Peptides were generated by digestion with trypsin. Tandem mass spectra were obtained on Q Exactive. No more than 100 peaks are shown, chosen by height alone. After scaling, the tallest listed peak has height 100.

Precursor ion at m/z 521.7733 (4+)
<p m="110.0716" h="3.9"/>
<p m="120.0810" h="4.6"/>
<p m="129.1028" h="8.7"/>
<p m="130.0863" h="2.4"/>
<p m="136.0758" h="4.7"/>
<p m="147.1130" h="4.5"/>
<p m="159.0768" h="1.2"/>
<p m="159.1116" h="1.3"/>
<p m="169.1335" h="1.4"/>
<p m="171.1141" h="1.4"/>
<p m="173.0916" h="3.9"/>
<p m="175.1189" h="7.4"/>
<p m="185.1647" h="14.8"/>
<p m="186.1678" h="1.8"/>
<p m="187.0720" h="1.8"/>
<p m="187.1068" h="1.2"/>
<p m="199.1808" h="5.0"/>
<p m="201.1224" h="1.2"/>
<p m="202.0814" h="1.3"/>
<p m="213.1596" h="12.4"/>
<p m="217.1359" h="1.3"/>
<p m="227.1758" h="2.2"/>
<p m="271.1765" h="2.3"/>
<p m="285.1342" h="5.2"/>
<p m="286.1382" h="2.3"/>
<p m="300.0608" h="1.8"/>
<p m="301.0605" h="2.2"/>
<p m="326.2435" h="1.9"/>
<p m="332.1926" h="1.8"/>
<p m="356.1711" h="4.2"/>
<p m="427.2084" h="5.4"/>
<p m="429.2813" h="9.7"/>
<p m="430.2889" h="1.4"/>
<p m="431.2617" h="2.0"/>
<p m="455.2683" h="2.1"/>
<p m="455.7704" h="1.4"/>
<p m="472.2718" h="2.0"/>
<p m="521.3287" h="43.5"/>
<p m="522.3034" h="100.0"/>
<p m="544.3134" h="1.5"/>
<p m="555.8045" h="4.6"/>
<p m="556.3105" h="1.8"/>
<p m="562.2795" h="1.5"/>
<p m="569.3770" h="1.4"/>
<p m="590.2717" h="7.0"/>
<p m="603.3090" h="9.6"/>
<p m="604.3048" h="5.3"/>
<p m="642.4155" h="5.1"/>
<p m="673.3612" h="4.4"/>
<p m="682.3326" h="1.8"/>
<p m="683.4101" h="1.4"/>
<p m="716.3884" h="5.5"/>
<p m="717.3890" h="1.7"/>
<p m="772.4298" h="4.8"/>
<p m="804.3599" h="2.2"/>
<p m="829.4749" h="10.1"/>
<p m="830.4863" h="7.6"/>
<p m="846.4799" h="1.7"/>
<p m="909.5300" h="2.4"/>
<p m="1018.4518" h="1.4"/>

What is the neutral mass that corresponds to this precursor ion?
Computed: 2083.064 Da. Method: (m/z − 1.00728) × 4.

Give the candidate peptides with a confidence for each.
1. FHAAYVDAVSNPFHVPGKK, very strong, 99%

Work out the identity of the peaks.
110.0716: H immonium
120.0810: F immonium
129.1028: y1-18
130.0863: y1-17
136.0758: Y immonium
147.1130: y1
285.1342: b2
286.1382: int VDA
356.1711: b3
427.2084: b4
429.2813: y4
430.2889: y4 13C
455.2683: y8(2+)
455.7704: y8(2+) 13C
555.8045: y10(2+)
556.3105: y10(2+) 13C
562.2795: a5
590.2717: b5
804.3599: b7
909.5300: y8